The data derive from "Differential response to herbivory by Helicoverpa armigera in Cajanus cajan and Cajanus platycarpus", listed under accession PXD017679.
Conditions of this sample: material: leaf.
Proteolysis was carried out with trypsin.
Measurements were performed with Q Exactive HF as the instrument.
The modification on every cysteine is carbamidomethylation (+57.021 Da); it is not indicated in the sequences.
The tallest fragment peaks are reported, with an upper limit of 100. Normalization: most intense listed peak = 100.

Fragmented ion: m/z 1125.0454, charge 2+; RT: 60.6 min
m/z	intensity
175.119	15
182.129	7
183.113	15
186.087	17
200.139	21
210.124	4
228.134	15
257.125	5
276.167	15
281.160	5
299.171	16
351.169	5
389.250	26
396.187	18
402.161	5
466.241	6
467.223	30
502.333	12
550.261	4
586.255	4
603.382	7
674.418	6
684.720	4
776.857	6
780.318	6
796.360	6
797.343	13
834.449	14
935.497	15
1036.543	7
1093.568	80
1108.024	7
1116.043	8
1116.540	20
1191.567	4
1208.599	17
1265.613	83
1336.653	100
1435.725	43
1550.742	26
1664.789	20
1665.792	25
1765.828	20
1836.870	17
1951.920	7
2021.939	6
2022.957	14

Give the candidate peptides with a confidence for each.
QVANATNDVAGDGTTCATILTR
Probability: 99%

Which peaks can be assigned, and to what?
y1 175.119
y2 276.167
y3 389.250
y4 502.333
y5 603.382
y6 674.418
y7 834.449
y8 935.497
y9 1036.543
y10 1093.568
y11 1208.599
y12 1265.613
y13 1336.653
y14 1435.725
y15 1550.742
y16 1664.789
y17 1765.828
y18 1836.870
y20 2021.939
b2 228.134
b3 299.171
y11-NH3 1191.567
b2-H2O 210.124
b3-H2O 281.160
b4-NH3 396.187
b5-H2O 466.241
b5-NH3 467.223
b8-H2O 796.360
b8-NH3 797.343
a2 200.139
precursor-H2O(2+) 1116.043
precursor-NH3(2+) 1116.540
internal AN 186.087
internal ANA 257.125
internal ATND 402.161
y16 M+1 1665.792
y20 M+1 2022.957

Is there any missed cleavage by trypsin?
No missed sites.

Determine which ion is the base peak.
The peak at m/z 1336.653 comes from y13, that is, the last 13 residues (AGDGTTCATILTR), charge 1+.